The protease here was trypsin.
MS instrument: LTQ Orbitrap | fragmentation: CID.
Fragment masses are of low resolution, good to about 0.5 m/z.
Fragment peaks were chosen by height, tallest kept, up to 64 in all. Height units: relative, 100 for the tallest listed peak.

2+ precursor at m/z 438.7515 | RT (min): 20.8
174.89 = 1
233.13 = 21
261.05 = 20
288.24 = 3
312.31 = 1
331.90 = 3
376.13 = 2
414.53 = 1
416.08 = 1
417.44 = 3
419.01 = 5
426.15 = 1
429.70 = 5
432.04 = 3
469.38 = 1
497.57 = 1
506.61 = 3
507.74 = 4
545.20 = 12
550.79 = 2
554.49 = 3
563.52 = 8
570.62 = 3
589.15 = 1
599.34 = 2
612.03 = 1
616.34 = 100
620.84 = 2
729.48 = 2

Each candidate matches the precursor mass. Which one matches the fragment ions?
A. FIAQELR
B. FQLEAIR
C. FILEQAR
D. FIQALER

Select A (FIAQELR).

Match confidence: 0.99
Ion assignments: 616.34: y(5), 233.13: a(2), 261.05: b(2), 545.20: y(4), 429.70: p-H2O++, 288.24: y(2), 432.04: a(4), 331.90: b(3)